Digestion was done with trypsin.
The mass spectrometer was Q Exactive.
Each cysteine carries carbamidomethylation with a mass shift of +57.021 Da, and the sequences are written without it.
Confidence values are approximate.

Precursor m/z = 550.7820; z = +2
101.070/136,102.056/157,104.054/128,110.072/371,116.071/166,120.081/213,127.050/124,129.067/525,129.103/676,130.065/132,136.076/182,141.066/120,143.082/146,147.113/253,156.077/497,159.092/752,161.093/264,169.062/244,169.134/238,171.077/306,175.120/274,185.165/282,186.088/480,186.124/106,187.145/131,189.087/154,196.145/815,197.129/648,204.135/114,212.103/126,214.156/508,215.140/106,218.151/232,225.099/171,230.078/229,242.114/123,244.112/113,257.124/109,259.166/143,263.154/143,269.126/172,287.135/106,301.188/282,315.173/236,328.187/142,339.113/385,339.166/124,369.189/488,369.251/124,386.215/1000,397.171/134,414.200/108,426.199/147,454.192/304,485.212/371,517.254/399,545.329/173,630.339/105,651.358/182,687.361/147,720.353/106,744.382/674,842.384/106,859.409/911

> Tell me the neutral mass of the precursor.
It is 1099.549 Da, since (m/z − 1.00728) × 2 gives that value.

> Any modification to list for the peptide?
Yes. On the peptide: deamidation on N3.

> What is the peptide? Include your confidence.
- QIN(deam)GGLMPGGR (99%)

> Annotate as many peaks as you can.
101.070 -> a(1), 104.054 -> imm. M, 175.120 -> y(1), 212.103 -> int PGG, 214.156 -> a(2), 230.078 -> int N(deam)GG, 339.166 -> b(3)-H2O, 369.189 -> y(4)-NH3, 386.215 -> y(4), 397.171 -> b(4)-NH3, 414.200 -> b(4), 454.192 -> b(5)-NH3, 517.254 -> y(5), 630.339 -> y(6), 687.361 -> y(7), 744.382 -> y(8), 842.384 -> y(9)-NH3, 859.409 -> y(9)

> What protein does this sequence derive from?
NADP-dependent alcohol dehydrogenase (HMPREF9195_02200, A0AA87TDY3, Treponema medium), residues 235 to 245 (shared; other genes: 2).